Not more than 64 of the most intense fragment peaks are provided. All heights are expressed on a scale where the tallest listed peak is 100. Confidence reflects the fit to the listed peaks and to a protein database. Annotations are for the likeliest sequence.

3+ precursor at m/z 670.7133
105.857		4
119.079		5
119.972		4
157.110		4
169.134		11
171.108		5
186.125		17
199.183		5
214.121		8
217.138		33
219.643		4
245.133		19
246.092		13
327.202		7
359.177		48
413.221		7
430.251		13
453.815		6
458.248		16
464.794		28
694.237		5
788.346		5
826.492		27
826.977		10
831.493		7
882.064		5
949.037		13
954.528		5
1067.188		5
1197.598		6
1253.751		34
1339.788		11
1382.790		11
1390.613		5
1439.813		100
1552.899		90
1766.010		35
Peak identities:
464.794  y6++
1253.751  y9+
1382.790  y10+
1439.813  y11+
1552.899  y12+
826.492  y13++
1766.010  y14+
949.037  y15++
245.133  b2+
359.177  b3+
458.248  b4+
217.138  a2+
430.251  a4+
186.125  internal-NV-CO
214.121  internal-NV
246.092  internal-MN
327.202  internal-NVI
Peptide matches:
  IMNVIGEPIDERGPIK[TMT6plex] | 0.99
Theoretical neutral mass: 2009.1182 Da
Error: -0.1 ppm
Matched intensity: 81%
Backbone bonds with an ion: 8 of 15
Protein match: ATP synthase F(1) complex catalytic subunit beta, mitochondrial (Atp5f1b, P56480)
Residues: 144-159
Residues whose order the peaks leave open: P8-D10, E11-K16

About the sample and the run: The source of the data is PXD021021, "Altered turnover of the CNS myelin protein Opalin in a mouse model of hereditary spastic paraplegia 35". The analysed material came from Mus musculus. Myelin purified from brain by sucrose gradient; acetone precipitation, DTT reduction, acrylamide alkylation, trypsin digestion, TMTsixplex labelling, OFFGEL fractionation (12 fractions), StageTip desalting; Easy-nLC C18 60 min gradient, Orbitrap Velos HCD top10. Sample conditions: material: brain myelin; mixed conditions: wild type and FA2H knockout at 6, 13 and 17 months. Digestion: trypsin. MS used: LTQ Orbitrap Velos. Charge deconvolution was applied to those fragments whose charge was readable.